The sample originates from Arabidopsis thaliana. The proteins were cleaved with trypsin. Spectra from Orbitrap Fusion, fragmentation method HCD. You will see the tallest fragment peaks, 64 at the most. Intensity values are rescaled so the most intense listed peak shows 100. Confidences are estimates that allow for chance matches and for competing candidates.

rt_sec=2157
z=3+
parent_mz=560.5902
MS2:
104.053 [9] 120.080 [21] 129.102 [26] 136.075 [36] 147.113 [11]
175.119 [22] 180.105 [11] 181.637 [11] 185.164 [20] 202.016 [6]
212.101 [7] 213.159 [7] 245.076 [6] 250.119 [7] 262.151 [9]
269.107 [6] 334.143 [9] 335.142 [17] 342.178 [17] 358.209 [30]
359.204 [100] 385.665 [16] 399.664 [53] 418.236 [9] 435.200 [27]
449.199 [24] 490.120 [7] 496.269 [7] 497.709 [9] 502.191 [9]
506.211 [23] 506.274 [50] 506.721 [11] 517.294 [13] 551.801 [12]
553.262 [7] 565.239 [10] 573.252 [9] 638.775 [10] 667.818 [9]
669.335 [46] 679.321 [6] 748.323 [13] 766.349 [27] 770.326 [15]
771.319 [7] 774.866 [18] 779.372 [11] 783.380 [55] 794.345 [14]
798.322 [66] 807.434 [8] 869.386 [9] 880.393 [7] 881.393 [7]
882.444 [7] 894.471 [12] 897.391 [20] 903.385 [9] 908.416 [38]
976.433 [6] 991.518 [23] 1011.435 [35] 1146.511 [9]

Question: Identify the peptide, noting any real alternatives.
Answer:
1) MHRDEEVNYFPSR	99%

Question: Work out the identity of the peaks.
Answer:
imm M: 104.053
imm F: 120.080
imm Y: 136.075
y1: 175.119
y3^2: 180.105
internal-DE: 245.076
y2: 262.151
b2: 269.107
b5^2: 335.142
y3-NH3: 342.178
y3: 359.204
b6^2: 399.664
b7^2: 449.199
b8-NH3^2: 497.709
y4: 506.274
y5: 669.335
y6-NH3: 766.349
a6: 770.326
y12^2: 774.866
y6: 783.380
b6: 798.322
y7: 882.444
b7: 897.391
b8: 1011.435

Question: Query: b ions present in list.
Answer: b2, b5, b6, b7 and b8.